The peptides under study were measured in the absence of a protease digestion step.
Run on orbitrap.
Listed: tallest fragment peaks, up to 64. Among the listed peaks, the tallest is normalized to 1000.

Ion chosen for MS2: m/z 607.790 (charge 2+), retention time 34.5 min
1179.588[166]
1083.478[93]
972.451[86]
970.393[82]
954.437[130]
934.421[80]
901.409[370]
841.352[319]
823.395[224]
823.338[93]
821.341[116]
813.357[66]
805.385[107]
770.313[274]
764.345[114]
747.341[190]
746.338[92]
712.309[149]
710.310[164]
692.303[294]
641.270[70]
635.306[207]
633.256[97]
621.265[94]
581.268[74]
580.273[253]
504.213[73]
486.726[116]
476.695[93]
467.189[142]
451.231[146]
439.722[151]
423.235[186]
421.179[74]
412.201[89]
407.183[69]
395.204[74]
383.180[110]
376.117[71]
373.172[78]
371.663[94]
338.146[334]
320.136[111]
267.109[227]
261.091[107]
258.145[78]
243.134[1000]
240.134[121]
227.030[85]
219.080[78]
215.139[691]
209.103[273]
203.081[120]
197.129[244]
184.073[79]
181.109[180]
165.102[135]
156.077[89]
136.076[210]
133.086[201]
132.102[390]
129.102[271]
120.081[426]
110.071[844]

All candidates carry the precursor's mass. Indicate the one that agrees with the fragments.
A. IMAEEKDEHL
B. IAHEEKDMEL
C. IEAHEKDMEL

The answer is IEAHEKDMEL, option C. Number of matched b and y ions: 2 for A, 9 for B and 13 for C.

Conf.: 99%
Peak identities: b2 = 243.134, imm(H) = 110.071, a2 = 215.139, y1 = 132.102, y7 = 901.409, int. EAH = 338.146, int. AH = 209.103, b5 = 580.273, int. HE = 267.109, b7 = 823.395, y5 = 635.306, a4 = 423.235, int. AH-CO = 181.109, b4 = 451.231, int. EAHE = 467.189, b8 = 954.437, int. EK-H2O = 240.134, y8 2+ = 486.726, y6 = 764.345, int. EAH-H2O = 320.136, b7-H2O = 805.385, int. ME = 261.091, b9 = 1083.478, y6-H2O = 746.338, b7 2+ = 412.201, y8 = 972.451, int. EKD = 373.172, int. EK = 258.145, int. HEK = 395.204, int. EKDM = 504.213, int. DME = 376.117